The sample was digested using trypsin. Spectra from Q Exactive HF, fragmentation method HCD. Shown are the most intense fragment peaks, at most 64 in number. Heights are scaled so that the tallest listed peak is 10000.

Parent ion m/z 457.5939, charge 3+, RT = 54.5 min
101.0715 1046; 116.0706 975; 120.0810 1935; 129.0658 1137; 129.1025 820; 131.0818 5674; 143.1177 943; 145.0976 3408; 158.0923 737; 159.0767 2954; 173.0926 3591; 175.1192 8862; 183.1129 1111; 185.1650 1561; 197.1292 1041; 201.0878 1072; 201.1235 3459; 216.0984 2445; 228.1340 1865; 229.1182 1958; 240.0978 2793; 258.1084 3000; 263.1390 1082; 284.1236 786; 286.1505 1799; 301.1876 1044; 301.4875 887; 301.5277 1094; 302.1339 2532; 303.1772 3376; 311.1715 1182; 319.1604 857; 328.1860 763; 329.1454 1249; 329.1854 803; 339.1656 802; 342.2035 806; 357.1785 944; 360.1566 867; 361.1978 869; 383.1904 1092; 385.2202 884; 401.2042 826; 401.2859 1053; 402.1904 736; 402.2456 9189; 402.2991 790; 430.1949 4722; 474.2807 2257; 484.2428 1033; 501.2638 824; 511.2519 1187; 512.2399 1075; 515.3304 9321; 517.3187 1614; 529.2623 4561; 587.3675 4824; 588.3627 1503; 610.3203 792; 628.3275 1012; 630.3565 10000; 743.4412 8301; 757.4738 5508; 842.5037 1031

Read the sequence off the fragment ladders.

The precursor at m/z 457.5939 with charge 3+ has a neutral mass of 1369.760 Da.

Take water plus a proton (19.018) as the start and read the y series from the C-terminus:
y1 175.1192: +156.1014 = R
y2 303.1772: +128.0580 = Q
y3 402.2456: +99.0684 = V
y4 515.3304: +113.0848 = L/I
y5 630.3565: +115.0261 = D
y6 743.4412: +113.0847 = L/I
y7 842.5037: +99.0625 = V
From: last y ion; to: whole peptide (MH+); difference: 528.26 = an unread stretch

b series, read from the N-terminus, beginning at a proton (1.007):
b2 173.0926: +172.0853 = perhaps A + T (order unknown)
b3 302.1339: +129.0413 = E
b4 430.1949: +128.0610 = Q
b5 529.2623: +99.0674 = V
b6 628.3275: +99.0652 = V

These steps get as far as <172.0853>EQVVLDLVQR, leaving the gaps open. L is written for L/I.

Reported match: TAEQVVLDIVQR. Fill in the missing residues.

TA accounts for the 172.0853 gap (calc. 172.085).
Peptide mass: 1369.757 Da (calculated).

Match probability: 0.99
Assignments: imm. Q at 101.0715, a2 at 145.0976, y1-17 at 158.0923, b2 at 173.0926, y1 at 175.1192, AE internal at 201.0878, LD-28 internal at 201.1235, QV internal at 228.1340, LD internal at 229.1182, EQ-18 internal at 240.0978, EQ internal at 258.1084, b3-18 at 284.1236, y2-17 at 286.1505, b3 at 302.1339, y2 at 303.1772, VLD internal at 328.1860, AEQ internal at 329.1454, EQV-18 internal at 339.1656, LDI internal at 342.2035, EQV internal at 357.1785, y3-17 at 385.2202, y3 at 402.2456, b4 at 430.1949, a5 at 501.2638, b5-18 at 511.2519, b5-17 at 512.2399, y4 at 515.3304, b5 at 529.2623, b6-18 at 610.3203, b6 at 628.3275, y5 at 630.3565, y6 at 743.4412, y7 at 842.5037
Likely co-fragmented peptide: SAGLLLWR, 2+, precursor 458.28. Ions: b2 at 159.0767, b3 at 216.0984, y2 at 361.1978, y3 at 474.2807, y4 at 587.3675, y6 at 757.4738